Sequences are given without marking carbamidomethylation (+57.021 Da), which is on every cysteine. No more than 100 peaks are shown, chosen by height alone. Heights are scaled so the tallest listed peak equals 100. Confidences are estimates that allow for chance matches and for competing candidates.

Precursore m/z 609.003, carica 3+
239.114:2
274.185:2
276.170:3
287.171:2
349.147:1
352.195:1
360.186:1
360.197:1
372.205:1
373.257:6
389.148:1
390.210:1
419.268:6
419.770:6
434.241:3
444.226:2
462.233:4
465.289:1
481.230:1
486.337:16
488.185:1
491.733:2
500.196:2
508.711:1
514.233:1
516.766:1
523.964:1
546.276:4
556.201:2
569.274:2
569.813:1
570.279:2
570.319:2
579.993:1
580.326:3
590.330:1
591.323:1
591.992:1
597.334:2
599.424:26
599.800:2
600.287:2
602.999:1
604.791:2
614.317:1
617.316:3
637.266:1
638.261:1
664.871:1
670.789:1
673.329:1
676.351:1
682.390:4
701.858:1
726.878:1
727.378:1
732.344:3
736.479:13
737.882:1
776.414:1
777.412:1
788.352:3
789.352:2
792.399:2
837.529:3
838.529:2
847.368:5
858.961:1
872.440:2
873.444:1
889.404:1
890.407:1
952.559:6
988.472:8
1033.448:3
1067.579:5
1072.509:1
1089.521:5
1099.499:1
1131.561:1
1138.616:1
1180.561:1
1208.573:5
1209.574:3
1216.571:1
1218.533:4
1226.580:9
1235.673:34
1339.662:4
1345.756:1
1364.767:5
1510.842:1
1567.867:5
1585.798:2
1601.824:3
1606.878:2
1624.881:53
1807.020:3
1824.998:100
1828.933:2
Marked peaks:
y2 +VR 274.185
y3 +V 373.257
y4 +L 486.337
y5 +L 599.424
y6 +H 736.479
y7 +T 837.529
y7++ 419.268
y8 +D 952.559
y9 +D 1067.579
y10 +A 1138.616
y10++ 569.813
y11 +P 1235.673
y12++ +K 682.390
y13 +F 1510.842
y14 +G 1567.867
y15 +G 1624.881
y16+++ +I 579.993
b5 462.233
b6 +K 590.330
b10 988.472
b11 +T 1089.521
b12 +H 1226.580
b13 +L 1339.662
b14++ +L 726.878
b15++ +V 776.414
y12-H2O 1345.756
y15-H2O 1606.878
b5-H2O 444.226
b11-NH3 1072.509
b12-H2O 1208.573
b12-H2O++ 604.791
a5 434.241
prec-H2O+++ 602.999
prec 1824.998
internal TH 239.114
internal FK 276.170
internal THL 352.195
internal PADDT 500.196
y7++ isotope 419.770
b14++ isotope 727.378
y7 isotope 838.529
b12-H2O isotope 1209.574
Proposed peptide: SIGGFKPADDTHLLVVR (99%)
Modified residues: none | Share of listed intensity explained: 77% | Backbone bonds with an ion: 15 of 16 | Source protein: Phosphonates-binding protein (CCNA_00367, A0A0H3C4D8) | Position in protein: 276-292 | Taxon: Caulobacter vibrioides | Specificity: one end was not made by the enzyme

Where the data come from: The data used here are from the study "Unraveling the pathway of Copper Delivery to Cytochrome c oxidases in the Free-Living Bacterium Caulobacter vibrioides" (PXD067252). The biological material was derived from Caulobacter vibrioides NA1000. Sample details: strain: NA1000; material: whole cells. Digestion protease: trypsin. Run on timsTOF Pro.